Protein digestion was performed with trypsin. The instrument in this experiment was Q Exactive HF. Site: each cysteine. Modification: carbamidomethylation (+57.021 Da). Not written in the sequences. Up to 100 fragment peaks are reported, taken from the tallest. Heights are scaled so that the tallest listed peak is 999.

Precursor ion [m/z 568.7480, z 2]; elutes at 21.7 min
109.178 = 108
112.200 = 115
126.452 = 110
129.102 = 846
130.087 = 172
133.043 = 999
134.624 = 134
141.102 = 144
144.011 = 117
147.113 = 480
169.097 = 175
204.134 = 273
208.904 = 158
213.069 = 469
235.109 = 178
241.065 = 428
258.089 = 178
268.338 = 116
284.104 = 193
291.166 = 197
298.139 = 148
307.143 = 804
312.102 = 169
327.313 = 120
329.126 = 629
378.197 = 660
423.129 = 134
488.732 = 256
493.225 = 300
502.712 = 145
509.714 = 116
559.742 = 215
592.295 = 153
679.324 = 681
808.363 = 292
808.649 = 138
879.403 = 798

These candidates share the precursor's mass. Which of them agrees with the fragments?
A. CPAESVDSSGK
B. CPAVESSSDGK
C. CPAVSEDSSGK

A fits best.

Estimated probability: 99%
Peaks accounted for:
y1	147.113
y2	204.134
y3	291.166
y4	378.197
y5	493.225
y6	592.295
y7	679.324
y8	808.363
y9	879.403
y10^2	488.732
b2	258.089
b3	329.126
y1-H2O	129.102
y1-NH3	130.087
a1	133.043
prec-H2O^2	559.742
internal PA-CO	141.102
internal PA	169.097
internal PAE	298.139